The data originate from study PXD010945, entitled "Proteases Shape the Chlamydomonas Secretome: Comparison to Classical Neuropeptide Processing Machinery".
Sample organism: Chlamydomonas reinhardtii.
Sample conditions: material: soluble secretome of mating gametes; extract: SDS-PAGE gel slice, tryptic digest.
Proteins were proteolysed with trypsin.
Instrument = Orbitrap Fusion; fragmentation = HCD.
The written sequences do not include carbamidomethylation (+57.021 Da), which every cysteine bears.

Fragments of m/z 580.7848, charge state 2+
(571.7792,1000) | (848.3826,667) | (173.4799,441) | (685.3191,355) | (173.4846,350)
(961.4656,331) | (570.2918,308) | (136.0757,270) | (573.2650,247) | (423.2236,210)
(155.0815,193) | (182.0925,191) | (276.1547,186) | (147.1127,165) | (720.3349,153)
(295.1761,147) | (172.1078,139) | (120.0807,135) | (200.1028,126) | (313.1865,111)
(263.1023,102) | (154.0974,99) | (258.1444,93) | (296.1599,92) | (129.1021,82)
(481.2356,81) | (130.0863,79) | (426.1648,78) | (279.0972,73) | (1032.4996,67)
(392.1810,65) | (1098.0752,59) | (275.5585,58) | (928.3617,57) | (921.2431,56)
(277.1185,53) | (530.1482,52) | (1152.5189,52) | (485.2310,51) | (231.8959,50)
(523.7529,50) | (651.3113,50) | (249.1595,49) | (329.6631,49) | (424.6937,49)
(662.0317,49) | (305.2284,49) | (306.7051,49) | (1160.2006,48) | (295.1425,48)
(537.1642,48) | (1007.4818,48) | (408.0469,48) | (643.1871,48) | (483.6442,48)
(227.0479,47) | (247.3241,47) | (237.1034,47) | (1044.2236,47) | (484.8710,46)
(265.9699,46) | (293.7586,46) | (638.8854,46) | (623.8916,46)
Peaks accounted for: [(147.1127, "y1"), (276.1547, "y2"), (423.2236, "y3"), (570.2918, "y4"), (685.3191, "y5"), (848.3826, "y6"), (424.6937, "y6++"), (961.4656, "y7"), (481.2356, "y7++"), (1032.4996, "y8"), (200.1028, "b2"), (313.1865, "b3"), (129.1021, "y1-H2O"), (130.0863, "y1-NH3"), (258.1444, "y2-H2O"), (182.0925, "b2-H2O"), (295.1761, "b3-H2O"), (296.1599, "b3-NH3"), (573.2650, "b5-H2O"), (720.3349, "b6-H2O"), (172.1078, "a2"), (571.7792, "parent-H2O++"), (263.1023, "int(DF)"), (277.1185, "int(FE)"), (279.0972, "int(YD)"), (295.1425, "int(FF)"), (392.1810, "int(IYD)"), (426.1648, "int(YDF)"), (120.0807, "immonium F"), (136.0757, "immonium Y")]
Leading candidate: QAIYDFFEK (99%)
Calculated mass: 1159.5550 Da | Error: +0.1 ppm | Source protein: phenylalanine--tRNA ligase (CHLRE_02g079600v5, A0A2K3E0H7) | Residues: 107-115 | Measured neutral mass: 1159.555 Da